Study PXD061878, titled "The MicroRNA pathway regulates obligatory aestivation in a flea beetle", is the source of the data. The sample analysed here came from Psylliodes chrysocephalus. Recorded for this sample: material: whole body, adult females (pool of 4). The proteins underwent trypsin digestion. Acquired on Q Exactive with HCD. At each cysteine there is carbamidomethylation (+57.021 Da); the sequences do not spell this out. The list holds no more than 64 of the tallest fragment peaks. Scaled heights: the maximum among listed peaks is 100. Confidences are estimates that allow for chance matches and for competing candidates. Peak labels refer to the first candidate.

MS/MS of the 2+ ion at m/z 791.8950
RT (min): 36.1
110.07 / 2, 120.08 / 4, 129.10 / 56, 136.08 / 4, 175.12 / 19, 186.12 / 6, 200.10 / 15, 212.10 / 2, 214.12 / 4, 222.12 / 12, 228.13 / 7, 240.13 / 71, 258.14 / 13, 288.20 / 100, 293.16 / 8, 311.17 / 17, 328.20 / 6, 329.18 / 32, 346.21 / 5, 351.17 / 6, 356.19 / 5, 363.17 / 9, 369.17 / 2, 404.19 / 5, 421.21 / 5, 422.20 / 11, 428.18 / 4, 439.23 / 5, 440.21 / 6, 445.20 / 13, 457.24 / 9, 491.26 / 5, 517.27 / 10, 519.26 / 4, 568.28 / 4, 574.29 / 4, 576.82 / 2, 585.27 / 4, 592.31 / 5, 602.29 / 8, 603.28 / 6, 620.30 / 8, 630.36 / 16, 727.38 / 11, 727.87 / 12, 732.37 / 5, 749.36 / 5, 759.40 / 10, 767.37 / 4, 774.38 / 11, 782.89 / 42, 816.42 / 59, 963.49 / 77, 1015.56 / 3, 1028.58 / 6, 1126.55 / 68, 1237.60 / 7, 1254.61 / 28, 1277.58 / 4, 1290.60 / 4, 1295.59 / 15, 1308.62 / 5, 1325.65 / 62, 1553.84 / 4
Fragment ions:
F immonium 120.08
Y immonium 136.08
y1 175.12
internal AQ 200.10
internal LN 228.13
b2-18 240.13
b2 258.14
y2 288.20
b3-18 311.17
internal KAQ 328.20
b3 329.18
internal AQY 363.17
b7-17^2 404.19
b4-18 439.23
b4-17 440.21
b4 457.24
internal KAQY 491.26
y4 517.27
a5 592.31
b5-18 602.29
b5-17 603.28
b5 620.30
y5 630.36
y12^2 727.38
y12^2 M+1 727.87
b6-18 749.36
y6 759.40
b6 767.37
p-18^2 782.89
y7 816.42
y8 963.49
y9 1126.55
y10 1254.61
b11-18 1277.58
b11 1295.59
y11-17 1308.62
y11 1325.65
Shortlist:
#1 EKAQYFGELNDLR [high, 99%]
Modified residues: none; Molecular formula: C70H107N19O23; Calculated monoisotopic mass: 1581.7787 Da; Mass error: -2.1 ppm; Explained intensity: 80%; Bond coverage: 11 of 12; Protein match: Myosin heavy chain, muscle (PSYICH_LOCUS1747, A0A9P0CBR1); Protein positions: 1217-1229; Species: Psylliodes chrysocephalus